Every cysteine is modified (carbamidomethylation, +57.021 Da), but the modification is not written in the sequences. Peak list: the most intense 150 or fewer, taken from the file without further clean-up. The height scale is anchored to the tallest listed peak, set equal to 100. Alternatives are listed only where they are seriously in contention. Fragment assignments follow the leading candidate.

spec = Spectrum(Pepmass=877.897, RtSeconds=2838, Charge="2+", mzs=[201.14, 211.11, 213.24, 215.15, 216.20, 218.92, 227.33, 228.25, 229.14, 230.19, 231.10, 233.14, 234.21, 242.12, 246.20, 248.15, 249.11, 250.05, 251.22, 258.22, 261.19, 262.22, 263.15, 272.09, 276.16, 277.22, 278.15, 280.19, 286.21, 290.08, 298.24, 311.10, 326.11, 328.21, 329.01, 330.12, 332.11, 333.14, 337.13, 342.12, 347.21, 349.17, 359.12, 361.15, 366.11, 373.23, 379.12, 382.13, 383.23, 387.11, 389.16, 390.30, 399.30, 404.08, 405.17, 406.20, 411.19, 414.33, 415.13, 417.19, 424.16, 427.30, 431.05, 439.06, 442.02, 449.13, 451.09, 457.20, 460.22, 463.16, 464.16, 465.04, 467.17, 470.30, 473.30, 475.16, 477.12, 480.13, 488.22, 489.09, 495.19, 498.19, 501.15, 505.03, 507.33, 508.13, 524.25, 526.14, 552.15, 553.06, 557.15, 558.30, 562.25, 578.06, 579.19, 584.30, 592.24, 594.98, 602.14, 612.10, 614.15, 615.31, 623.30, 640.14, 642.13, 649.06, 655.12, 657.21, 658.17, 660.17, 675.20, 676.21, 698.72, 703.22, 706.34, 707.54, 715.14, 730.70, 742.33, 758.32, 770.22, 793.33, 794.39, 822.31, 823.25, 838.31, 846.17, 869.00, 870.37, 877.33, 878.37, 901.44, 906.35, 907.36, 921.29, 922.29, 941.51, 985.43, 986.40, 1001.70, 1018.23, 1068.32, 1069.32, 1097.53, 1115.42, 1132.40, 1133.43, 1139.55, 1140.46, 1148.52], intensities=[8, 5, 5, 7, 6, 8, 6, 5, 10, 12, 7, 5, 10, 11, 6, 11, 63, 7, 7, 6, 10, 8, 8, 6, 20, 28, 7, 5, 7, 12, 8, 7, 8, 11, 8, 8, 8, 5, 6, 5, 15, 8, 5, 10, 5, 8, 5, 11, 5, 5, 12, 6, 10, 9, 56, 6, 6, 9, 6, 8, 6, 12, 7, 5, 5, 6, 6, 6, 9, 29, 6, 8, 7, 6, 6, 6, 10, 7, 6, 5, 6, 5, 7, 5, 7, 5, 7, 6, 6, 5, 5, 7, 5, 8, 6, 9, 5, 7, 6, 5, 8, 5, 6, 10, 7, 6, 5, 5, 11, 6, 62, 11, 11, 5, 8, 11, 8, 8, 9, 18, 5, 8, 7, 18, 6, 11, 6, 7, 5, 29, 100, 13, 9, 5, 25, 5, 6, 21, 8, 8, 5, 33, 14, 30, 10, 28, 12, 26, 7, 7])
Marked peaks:
349.17	y3+ +SSR
463.16	y4+ +N
675.20	y6+ +PD
822.31	y7+ +M[Oxidation]
985.43	y8+ +Y
1132.40	y9+ +F
277.22	b2+ +YI
405.17	b3+ +Q
623.30	b5+ +FA
332.11	y3-NH3+
657.21	y6-H2O+
249.11	a2+
524.25	a4+
742.33	a6+
869.00	precursor-H2O++
406.20	b3+ iso1
464.16	y4+ iso1
676.21	y6+ iso1
823.25	y7+ iso1
986.40	y8+ iso1
1133.43	y9+ iso1
Candidate sequences:
  YIQFAFYM[Oxidation]PDNSSR (prob. 0.99)
Modified residues: oxidation on M8 | Formula: C80H111N19O24S | Matched intensity: 26% | Backbone bonds with an ion: 8 of 13 | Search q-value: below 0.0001 | Order taken from the database: Y1-I2, F4-A5, P9-D10, S12-R14

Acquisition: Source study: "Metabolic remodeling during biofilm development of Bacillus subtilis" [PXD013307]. The sample was sourced from Bacillus subtilis subsp. subtilis NCIB 3610 = ATCC 6051 = DSM 10. Time-resolved study of metabolic remodeling during pellicle biofilm development in Bacillus subtilis, combining metabolomics, transcriptomics and proteomics. Biofilm cells were sampled at time points from 8 to 32 hours of growth; these runs are proteomic analyses of late biofilm time points. Sample conditions: strain: NCIB 3610; material: pellicle biofilm cells; time: 32 h. The protease used was trypsin. Which fragmentation method? HCD. Expect fragment mass errors of up to 0.5 m/z.